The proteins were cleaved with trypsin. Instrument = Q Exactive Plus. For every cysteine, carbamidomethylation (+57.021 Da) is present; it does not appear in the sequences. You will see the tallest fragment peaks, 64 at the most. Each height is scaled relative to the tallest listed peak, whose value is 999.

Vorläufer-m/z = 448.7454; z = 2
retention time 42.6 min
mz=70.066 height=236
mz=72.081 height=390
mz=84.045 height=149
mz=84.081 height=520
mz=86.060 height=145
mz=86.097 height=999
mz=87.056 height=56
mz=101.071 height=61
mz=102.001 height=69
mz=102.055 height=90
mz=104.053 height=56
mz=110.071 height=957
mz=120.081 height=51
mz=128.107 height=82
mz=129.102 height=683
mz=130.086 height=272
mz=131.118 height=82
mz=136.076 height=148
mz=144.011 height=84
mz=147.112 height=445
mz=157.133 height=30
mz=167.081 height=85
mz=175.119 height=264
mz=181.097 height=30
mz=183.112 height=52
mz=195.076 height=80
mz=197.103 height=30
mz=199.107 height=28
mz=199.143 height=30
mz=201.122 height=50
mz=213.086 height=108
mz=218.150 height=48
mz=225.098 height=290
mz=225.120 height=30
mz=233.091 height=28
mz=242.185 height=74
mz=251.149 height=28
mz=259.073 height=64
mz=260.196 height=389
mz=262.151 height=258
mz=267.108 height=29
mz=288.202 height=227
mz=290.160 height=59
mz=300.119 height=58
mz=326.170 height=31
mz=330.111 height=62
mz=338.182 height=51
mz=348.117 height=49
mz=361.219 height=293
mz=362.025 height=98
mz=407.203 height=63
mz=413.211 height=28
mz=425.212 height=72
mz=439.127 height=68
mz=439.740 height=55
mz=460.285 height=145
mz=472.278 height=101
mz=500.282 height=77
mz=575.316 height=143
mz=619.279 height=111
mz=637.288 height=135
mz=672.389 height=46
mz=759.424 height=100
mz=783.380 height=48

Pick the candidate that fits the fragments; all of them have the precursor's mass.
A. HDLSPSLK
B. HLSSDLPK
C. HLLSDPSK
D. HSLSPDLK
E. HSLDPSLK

Candidate D.

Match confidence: 0.99
Peak labels: 147.112 [y1], 260.196 [y2], 472.278 [y4], 672.389 [y6], 759.424 [y7], 225.098 [b2], 338.182 [b3], 425.212 [b4], 637.288 [b6], 129.102 [y1-H2O], 130.086 [y1-NH3], 242.185 [y2-H2O], 407.203 [b4-H2O], 619.279 [b6-H2O], 197.103 [a2], 439.740 [p-H2O++], 183.112 [internal SL-H2O], 201.122 [internal SL], 213.086 [internal PD], 300.119 [internal SPD], 326.170 [internal PDL], 70.066 [immonium P], 84.081 [immonium K-NH3], 86.097 [immonium L/I], 110.071 [immonium H]